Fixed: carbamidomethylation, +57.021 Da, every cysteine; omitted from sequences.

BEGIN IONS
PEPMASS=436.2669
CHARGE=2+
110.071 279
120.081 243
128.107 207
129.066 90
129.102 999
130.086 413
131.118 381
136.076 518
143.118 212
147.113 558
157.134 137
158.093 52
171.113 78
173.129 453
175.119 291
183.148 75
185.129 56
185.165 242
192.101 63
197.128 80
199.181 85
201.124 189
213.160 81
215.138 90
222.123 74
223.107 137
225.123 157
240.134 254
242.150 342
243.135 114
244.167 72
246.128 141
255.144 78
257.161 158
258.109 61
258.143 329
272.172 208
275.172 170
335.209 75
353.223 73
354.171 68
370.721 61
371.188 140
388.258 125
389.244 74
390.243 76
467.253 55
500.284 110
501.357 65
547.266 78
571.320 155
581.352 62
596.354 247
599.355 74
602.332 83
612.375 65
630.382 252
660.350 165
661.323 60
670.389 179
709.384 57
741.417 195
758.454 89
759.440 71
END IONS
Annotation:
* 147.11 = y1 +K
* 275.17 = y2 +Q
* 388.26 = y3 +I
* 630.38 = y5 +EL
* 242.15 = b2 +LQ
* 129.10 = y1-18
* 130.09 = y1-17
* 257.16 = y2-18
* 258.14 = y2-17
* 612.38 = y5-18
* 741.42 = y6-17
* 370.72 = y6-18^2
* 225.12 = b2-17
* 467.25 = b4-17
Putative peptide: LQELIQK, probability 90%
Modified residues: none
Formula: C39H70N10O12
Precursor mass error: +2.0 ppm
Order taken from the database: L1-Q2, E3-L4

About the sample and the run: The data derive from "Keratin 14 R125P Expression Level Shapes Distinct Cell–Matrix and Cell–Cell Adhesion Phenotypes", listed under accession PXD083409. The biological material was derived from Homo sapiens. Recorded for this sample: material: integrin adhesion complexes from keratinocytes; time: 72 h culture; extract: DTBP-crosslinked integrin adhesion complex isolation, in-gel trypsin digestion. The enzyme used for digestion was trypsin. MS instrument: Q Exactive HF.